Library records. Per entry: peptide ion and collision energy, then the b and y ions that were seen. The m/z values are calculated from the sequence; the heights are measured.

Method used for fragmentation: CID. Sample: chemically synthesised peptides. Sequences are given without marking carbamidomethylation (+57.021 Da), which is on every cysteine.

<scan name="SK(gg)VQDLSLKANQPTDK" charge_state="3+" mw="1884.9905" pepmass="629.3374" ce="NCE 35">
<masses>262.14 330.18 429.25 451.24 460.24 507.78 551.30 557.30 588.30 592.84 607.84 649.86 665.35 672.33 702.34 713.89 729.38 762.41 773.38 778.92 785.42 812.94 870.45 872.45 899.99 901.47 985.53 1014.56 1101.59 1329.70</masses>
<heights>200 1801 1700 800 1600 400 1400 500 400 600 9800 200 2500 1899 1000 600 3401 200 2800 10000 400 400 1100 500 100 800 700 200 200 100</heights>
<label>"y2" "b2" "b3" "y8^2" "y4" "y9^2" "y10^2" "b4" "y5" "b10^2" "y11^2" "b11^2" "y12^2" "b5" "y6" "b12^2" "y13^2" "b13^2" "y7" "y14^2" "b6" "b14^2" "b15^2" "b7" "y15^2" "y8" "b8" "y9" "y10" "y12"</label>
</scan>

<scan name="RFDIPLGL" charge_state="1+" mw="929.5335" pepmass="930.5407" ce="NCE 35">
<masses>304.18 399.26 419.20 512.34 532.29 629.34 742.42 799.45</masses>
<heights>500 700 10000 100 5498 300 600 1801</heights>
<label>"b2" "y4" "b3" "y5" "b4" "b5" "b6" "b7"</label>
</scan>

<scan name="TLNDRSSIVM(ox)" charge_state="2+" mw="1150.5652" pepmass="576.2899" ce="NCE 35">
<masses>166.05 215.14 265.12 329.18 378.21 387.69 444.21 465.24 469.22 493.77 525.77 552.27 600.31 687.34 708.37 774.37 823.40 887.46 937.44 986.53</masses>
<heights>1300 1100 5000 100 1000 500 400 400 1801 900 300 900 800 700 500 1801 600 8799 4700 10000</heights>
<label>"y1" "b2" "y2" "b3" "y3" "b7^2" "b4" "y4" "y8^2" "b9^2" "y9^2" "y5" "b5" "b6" "y6" "b7" "y7" "b8" "y8" "b9"</label>
</scan>

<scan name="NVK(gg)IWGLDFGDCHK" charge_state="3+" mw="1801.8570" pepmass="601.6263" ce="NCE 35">
<masses>214.12 228.63 284.17 285.17 308.63 382.16 406.72 439.68 444.20 456.26 463.27 496.22 520.78 524.73 559.23 569.34 616.25 617.77 622.82 674.31 680.34 755.42 760.35 763.32 795.38 812.44 828.88 844.91 878.35 925.53 991.43 1040.55 1048.45 1234.53</masses>
<heights>700 100 200 100 100 2500 200 1801 700 1100 300 1000 100 1400 1200 1801 1400 3601 200 5000 300 300 300 1200 10000 300 600 900 1200 900 200 500 300 100</heights>
<label>"b2" "b3^2" "y2" "b4^2" "y5^2" "y6^2" "b6^2" "y7^2" "y3" "b3" "b7^2" "y8^2" "b8^2" "y9^2" "y4" "b4" "y5" "y10^2" "b10^2" "y11^2" "b11^2" "b5" "b12^2" "y6" "y12^2" "b6" "b13^2" "y13^2" "y7" "b7" "y8" "b8" "y9" "y10"</label>
</scan>

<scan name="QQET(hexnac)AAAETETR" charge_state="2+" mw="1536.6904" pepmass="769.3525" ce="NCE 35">
<masses>257.12 276.17 386.17 405.21 506.26 635.30 641.29 705.32 706.34 761.33 777.37 848.41 1152.54 1281.58</masses>
<heights>400 1100 600 200 2600 3301 800 5098 4399 10000 2400 1600 600 400</heights>
<label>"b2" "y2" "b3" "y3" "y4" "y5" "y10^2" "y11^2" "y6" "b5" "y7" "y8" "y9" "y10"</label>
</scan>

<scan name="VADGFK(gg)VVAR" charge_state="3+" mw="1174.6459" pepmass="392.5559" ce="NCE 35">
<masses>171.11 173.12 175.12 222.65 246.16 286.14 343.72 345.22 366.69 416.22 417.25 444.29 445.76 465.76 490.23 503.28 538.80 686.43 732.37 831.44</masses>
<heights>1700 300 500 200 1801 300 1700 3999 1899 800 700 3999 1700 500 900 10000 5200 100 400 300</heights>
<label>"b2" "y3^2" "y1" "y4^2" "y2" "b3" "y5^2" "y3" "b6^2" "b7^2" "y6^2" "y4" "y7^2" "b8^2" "b5" "y8^2" "y9^2" "y5" "b6" "b7"</label>
</scan>

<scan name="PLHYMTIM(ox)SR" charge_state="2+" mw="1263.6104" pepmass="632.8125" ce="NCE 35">
<masses>211.14 262.15 348.20 372.18 409.19 428.72 459.21 502.24 511.27 522.27 527.74 584.29 623.32 642.31 743.35 754.36 856.44 917.42 1003.47 1054.48 1090.51</masses>
<heights>100 200 1100 600 400 100 100 200 800 500 10000 900 6499 400 300 2600 200 3999 200 700 200</heights>
<label>"b2" "y2" "b3" "b6^2" "y3" "b7^2" "y7^2" "b8^2" "b4" "y4" "y8^2" "y9^2" "y5" "b5" "b6" "y6" "b7" "y7" "b8" "y8" "b9"</label>
</scan>